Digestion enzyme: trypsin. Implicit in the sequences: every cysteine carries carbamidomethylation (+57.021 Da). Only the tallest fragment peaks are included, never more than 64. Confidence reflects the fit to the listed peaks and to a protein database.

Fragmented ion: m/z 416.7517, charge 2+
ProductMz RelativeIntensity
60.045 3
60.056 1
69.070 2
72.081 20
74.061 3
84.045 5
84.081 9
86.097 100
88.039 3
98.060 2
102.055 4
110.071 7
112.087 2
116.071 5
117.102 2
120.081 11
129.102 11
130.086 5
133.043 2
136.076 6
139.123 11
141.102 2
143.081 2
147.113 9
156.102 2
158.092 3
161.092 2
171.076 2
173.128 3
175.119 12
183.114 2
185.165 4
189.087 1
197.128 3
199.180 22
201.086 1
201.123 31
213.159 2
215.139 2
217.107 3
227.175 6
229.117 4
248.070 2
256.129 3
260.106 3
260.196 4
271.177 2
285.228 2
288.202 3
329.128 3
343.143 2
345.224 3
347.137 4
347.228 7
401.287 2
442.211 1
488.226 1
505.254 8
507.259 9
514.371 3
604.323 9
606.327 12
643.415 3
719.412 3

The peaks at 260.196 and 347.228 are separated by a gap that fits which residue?
For a gap of 87.032, the match is serine (S), with residue mass 87.032.

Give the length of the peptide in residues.
7 residues long.

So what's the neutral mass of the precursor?
Multiplying (m/z − 1.00728) by 2 gives a neutral mass of 831.489 Da.

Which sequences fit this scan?
LLVCSLK - 0.99

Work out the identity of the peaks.
86.097 = imm L/I, 201.123 = SL internal, 199.180 = a(2), 72.081 = imm V, 606.327 = y(5), 129.102 = y(1)-H2O, 84.081 = imm K-NH3, 147.113 = y(1), 507.259 = y(4), 347.228 = y(3), 227.175 = b(2), 130.086 = y(1)-NH3, 347.137 = VCS internal, 185.165 = LV-CO internal, 260.196 = y(2), 260.106 = VC internal, 329.128 = VCS-H2O internal, 173.128 = SL-CO internal, 719.412 = y(6), 60.045 = imm S, 183.114 = SL-H2O internal, 133.043 = imm C(cam), 248.070 = CS internal, 213.159 = LV internal

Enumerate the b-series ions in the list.
b2.